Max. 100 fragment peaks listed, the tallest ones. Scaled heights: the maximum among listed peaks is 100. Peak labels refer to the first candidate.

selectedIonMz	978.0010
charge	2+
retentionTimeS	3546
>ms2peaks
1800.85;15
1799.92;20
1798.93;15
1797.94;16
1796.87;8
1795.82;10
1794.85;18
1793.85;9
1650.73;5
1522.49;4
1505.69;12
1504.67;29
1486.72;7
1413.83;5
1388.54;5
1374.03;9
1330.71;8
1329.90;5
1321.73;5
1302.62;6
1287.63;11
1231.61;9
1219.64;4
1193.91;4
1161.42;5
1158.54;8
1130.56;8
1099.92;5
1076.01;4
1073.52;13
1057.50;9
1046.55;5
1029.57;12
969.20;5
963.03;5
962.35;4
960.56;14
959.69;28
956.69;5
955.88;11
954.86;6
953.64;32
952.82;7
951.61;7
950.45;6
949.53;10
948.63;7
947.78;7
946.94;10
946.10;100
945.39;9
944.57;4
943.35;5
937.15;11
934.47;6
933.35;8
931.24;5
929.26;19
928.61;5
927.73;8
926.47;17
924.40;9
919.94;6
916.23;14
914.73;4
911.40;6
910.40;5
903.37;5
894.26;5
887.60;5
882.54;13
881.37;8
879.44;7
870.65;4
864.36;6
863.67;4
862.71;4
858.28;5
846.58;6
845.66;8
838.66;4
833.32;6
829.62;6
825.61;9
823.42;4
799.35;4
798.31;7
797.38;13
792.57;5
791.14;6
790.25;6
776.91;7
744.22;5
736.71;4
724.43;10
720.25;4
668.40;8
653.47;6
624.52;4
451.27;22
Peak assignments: 451.27: y1 +K(+304.21), 653.47: y3 +SD, 724.43: y4 +A, 825.61: y5 +T, 882.54: y6 +G, 1029.57: y7 +F, 1158.54: y8 +E, 1287.63: y9 +E, 668.40: b3 +(+304.21)-SFE, 797.38: b4 +E, 926.47: b5 +E, 1073.52: b6 +F, 1130.56: b7 +G, 1231.61: b8 +T, 1302.62: b9 +A, 1504.67: b11 +SD, 1486.72: b11-H2O, 798.31: b4 isotope, 1505.69: b11 isotope
Best candidate: (+304.21)-SFEEEFGTASDK(+304.21)
Confidence: 99%
Competing matches: nothing close
Chemical formula: C74[13C]14H133N15[15N]4O30
Monoisotopic mass: 1953.9817 Da
Error: +2.9 ppm
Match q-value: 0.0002
Source protein: Crooked neck-like protein 1 (CRNKL1, Q9BZJ0)
Location: 760-771
Order not fixed by the main ion series: S1-E3, S10-D11

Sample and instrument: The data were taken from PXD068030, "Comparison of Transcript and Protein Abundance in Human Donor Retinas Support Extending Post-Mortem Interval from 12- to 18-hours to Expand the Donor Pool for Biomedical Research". Sample from Homo sapiens. Sample conditions: material: retina (macular punch inferior to fovea); mixed in multiplex: post-mortem interval 12 h and 18 h, 7 donors; fraction: high pH fraction 21% acetonitrile. The protease here was trypsin. The instrument in this experiment was Orbitrap Eclipse; ions were fragmented by CID. Fragments were measured at unit resolution, so match them within 0.5 m/z.